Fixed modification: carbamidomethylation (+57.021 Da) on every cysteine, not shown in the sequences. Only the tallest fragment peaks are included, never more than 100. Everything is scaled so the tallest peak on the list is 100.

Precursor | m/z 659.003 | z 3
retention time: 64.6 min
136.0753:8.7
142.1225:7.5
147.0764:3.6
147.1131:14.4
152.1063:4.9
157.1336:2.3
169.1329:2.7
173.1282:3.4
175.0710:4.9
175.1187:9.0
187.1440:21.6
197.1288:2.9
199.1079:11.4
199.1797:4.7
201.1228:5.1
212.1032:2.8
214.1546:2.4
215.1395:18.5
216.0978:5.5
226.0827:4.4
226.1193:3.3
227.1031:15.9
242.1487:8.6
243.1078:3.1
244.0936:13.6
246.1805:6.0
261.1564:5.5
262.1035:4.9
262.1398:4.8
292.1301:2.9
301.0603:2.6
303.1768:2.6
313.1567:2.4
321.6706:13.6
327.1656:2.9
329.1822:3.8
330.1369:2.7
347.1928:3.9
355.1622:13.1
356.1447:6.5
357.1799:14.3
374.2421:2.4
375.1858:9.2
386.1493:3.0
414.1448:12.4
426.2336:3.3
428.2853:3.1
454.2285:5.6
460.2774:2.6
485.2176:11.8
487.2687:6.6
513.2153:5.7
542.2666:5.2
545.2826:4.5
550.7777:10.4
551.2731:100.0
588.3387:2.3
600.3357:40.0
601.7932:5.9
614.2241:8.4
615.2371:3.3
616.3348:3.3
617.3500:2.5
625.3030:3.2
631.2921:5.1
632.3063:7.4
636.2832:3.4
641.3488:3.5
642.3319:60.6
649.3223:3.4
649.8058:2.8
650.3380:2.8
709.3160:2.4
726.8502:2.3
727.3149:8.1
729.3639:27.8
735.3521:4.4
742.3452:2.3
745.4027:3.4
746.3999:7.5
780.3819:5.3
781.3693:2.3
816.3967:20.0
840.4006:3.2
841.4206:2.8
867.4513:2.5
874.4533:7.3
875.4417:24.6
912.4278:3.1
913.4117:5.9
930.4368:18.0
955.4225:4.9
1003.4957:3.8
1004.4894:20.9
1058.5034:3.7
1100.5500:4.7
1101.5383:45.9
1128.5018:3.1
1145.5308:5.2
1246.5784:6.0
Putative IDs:
- SSSLIQLTSQNSSPNQQR, 99%
Monoisotopic mass: 1973.9766 Da | Matched intensity: 29% | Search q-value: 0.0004 | Protein: Cleavage and polyadenylation specificity factor subunit 4 (CPSF4, O95639) | Protein positions: 200-217 | Species: Homo sapiens | Residues whose order the peaks leave open: I5-Q6, N15-Q16
Assignments:
642.3319	y5+
729.3639	y6+
816.3967	y7+
930.4368	y8+
357.1799	b4-H2O+
321.6706	y5++
244.0936	b3-H2O+
375.1858	b4+
175.1187	y1+
1246.5784	y11+
913.4117	y8-NH3+
1145.5308	y10+
262.1035	b3+
175.0710	b2+
545.2826	y4+
735.3521	y13-H2O++
347.1928	a4+
1058.5034	y9+
147.0764	a2+
616.3348	b6+
625.3030	y5-NH3+
912.4278	y8-H2O+
1128.5018	y10-NH3+
303.1768	y2+
313.1567	y5-NH3++
588.3387	a6+

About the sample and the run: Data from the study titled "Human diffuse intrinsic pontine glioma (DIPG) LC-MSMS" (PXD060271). Taxonomy: Homo sapiens. The digesting enzyme was trypsin. Data were collected with HCD fragmentation on Q Exactive HF.